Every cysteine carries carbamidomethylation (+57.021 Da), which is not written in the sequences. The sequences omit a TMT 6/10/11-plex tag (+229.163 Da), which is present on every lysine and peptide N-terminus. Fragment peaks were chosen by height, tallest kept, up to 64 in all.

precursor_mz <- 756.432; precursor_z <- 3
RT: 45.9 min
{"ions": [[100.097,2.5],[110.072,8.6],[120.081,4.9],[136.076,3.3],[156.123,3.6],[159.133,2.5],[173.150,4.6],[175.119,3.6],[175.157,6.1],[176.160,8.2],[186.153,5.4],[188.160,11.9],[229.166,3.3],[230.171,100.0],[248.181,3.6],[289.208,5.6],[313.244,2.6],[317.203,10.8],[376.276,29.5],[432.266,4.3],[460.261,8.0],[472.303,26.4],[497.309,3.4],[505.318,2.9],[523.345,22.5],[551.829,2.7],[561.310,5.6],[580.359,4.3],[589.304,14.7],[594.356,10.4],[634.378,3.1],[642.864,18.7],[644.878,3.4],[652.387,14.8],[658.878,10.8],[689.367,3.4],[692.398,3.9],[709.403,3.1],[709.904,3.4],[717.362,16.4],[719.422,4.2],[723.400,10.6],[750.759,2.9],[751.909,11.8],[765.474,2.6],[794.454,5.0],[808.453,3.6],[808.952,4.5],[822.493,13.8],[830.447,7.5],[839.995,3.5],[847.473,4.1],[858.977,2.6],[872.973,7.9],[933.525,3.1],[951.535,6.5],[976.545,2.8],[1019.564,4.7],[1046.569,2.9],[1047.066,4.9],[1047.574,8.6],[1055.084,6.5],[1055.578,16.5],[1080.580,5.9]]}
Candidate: SE[Methyl]EQLKEEGIEFK
Match probability: 85%
Chemical formula: C93[13C]12H170N19[15N]3O32
Explained intensity: 64%
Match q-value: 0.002
Species: Mus musculus
Observed mass: 2266.274 Da
Order not shown by the fragments: none
Marked peaks: 376.276 [y1]; 523.345 [y2]; 652.387 [y3]; 765.474 [y4]; 822.493 [y5]; 951.535 [y6]; 1080.580 [y7]; 719.422 [y8²⁺]; 839.995 [y10²⁺]; 317.203 [b1]; 460.261 [b2]; 589.304 [b3]; 717.362 [b4]; 830.447 [b5]; 594.356 [b6²⁺]; 658.878 [b7²⁺]; 723.400 [b8²⁺]; 751.909 [b9²⁺]; 808.453 [b10²⁺]; 872.973 [b11²⁺]; 634.378 [y3-H2O]; 933.525 [y6-H2O]; 289.208 [a1]; 432.266 [a2]; 561.310 [a3]; 689.367 [a4]; 750.759 [precursor-NH3³⁺]; 120.081 [Imm-F]; 230.171 [intact tag]; 808.952 [b10²⁺+i]

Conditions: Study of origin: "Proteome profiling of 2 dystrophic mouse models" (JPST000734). Species: Mus musculus. Sample details: strain: C57BL/6 background; material: tibialis anterior muscle; health: mixed: healthy and Duchenne muscular dystrophy models; time: 16 weeks of age; multiplexed genotypes: wild type, mdx, mdx52 (3 mice each); fraction: IEF fraction 54. The protein sample was treated with trypsin for digestion. Tandem mass spectra were obtained on Q Exactive by means of HCD fragmentation.